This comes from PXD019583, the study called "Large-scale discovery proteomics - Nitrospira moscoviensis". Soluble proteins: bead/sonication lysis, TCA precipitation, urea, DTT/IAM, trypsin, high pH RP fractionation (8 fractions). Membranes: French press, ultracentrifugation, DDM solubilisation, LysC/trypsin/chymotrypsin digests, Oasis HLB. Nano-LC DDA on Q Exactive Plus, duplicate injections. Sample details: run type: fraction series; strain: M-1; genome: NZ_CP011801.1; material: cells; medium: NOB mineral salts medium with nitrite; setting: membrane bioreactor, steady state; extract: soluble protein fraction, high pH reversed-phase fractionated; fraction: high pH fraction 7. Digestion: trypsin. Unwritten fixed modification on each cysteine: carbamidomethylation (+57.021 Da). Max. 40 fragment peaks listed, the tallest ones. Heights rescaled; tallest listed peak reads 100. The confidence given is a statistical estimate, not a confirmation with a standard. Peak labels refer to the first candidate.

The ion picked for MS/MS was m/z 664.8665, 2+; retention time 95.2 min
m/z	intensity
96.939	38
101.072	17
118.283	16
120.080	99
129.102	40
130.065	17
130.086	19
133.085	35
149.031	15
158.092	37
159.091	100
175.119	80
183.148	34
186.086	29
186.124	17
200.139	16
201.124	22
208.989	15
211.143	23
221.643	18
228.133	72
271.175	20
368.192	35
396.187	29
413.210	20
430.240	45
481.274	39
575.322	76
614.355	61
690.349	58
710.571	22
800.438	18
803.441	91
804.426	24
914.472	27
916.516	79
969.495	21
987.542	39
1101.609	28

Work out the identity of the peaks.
[(158.092, "y1-NH3+"), (159.091, "imm. W"), (175.119, "y1+"), (186.086, "internal NA"), (200.139, "a3+"), (228.133, "b3+"), (271.175, "y2-NH3+"), (396.187, "b5-NH3+"), (413.210, "b5+"), (575.322, "y4+"), (690.349, "y5+"), (803.441, "y6+"), (916.516, "y7+"), (987.542, "y8+"), (1101.609, "y9+")]

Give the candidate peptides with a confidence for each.
GGINALLDTWIR
Match confidence: 99%
Also possible: -

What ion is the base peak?
The ion imm. W gives the peak at m/z 159.091; it corresponds to the immonium ion of tryptophan.